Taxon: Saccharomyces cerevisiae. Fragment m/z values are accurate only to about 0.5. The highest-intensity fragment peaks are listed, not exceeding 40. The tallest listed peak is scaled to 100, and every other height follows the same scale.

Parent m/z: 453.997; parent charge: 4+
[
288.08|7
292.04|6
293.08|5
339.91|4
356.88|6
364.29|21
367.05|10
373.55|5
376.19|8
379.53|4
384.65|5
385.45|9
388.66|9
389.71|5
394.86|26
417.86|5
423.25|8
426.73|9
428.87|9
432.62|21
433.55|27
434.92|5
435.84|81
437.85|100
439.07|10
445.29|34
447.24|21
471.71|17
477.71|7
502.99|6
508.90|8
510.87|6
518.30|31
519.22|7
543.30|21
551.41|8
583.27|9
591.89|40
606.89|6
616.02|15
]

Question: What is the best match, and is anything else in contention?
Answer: (+229.16)-HSEEM(+15.99)SVHIAAK(+229.16)
Match confidence: firm

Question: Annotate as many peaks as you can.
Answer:
591.89: b8++
518.30: y3
447.24: y2
616.02: y9++
583.27: b3
376.19: y1
551.41: y8++
477.71: y7++
519.22: y3 13C

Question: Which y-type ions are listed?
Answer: y1, y2, y3, y7, y8 and y9.

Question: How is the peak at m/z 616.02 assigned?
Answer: Peak m/z 616.02 -> y9++: the last 9 residues (EMSVHIAAK), charge 2+.

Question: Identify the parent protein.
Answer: Multifunctional protein URA2 (URA2, P07259), residues 2012 to 2023.

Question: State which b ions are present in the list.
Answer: b3 and b8.